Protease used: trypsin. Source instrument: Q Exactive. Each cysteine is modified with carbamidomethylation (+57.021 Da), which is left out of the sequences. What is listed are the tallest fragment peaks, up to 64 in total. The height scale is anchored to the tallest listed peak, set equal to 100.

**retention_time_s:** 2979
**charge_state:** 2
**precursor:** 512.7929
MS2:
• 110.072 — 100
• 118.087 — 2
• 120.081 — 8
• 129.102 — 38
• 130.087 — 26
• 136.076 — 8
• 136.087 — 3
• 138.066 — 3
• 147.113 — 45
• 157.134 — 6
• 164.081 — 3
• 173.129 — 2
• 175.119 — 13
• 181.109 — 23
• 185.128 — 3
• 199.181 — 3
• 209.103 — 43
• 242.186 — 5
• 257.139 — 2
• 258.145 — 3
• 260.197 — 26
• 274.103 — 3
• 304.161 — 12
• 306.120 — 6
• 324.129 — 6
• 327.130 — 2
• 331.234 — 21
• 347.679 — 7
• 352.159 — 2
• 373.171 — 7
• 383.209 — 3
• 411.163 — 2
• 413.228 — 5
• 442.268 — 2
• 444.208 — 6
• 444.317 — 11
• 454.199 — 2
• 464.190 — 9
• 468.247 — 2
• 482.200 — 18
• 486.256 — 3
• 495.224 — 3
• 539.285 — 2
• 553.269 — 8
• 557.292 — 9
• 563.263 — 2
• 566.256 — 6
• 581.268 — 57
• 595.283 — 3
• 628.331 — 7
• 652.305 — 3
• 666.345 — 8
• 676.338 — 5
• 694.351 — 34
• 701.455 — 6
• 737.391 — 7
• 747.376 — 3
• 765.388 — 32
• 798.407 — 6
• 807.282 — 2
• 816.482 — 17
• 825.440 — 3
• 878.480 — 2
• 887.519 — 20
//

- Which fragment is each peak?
  y1 +K 147.113, y2 +L 260.197, y3 +A 331.234, y4 +L 444.317, y7 +SAV 701.455, y8 +D 816.482, y9 +A 887.519, b2 +HA 209.103, b3 +D 324.129, b4 +S 411.163, b5 +A 482.200, b6 +V 581.268, b7 +L 694.351, b7++ 347.679, b8 +A 765.388, b9 +L 878.480, y1-H2O 129.102, y1-NH3 130.087, y2-H2O 242.186, b3-H2O 306.120, b5-H2O 464.190, b6-H2O 563.263, b7-H2O 676.338, b8-H2O 747.376, a2 181.109, a6 553.269, a8 737.391, int LA-CO 157.134, int LA 185.128, int SAV 258.145, int ADS 274.103, int DSAV 373.171, immonium H 110.072

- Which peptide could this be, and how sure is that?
  HADSAVLALK
Probability correct: 99%

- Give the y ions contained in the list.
  y1, y2, y3, y4, y7, y8 and y9.

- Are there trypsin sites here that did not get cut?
  None were missed.

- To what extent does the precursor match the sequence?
  From the calculated m/z, 512.7929, an error of 0.0 ppm follows.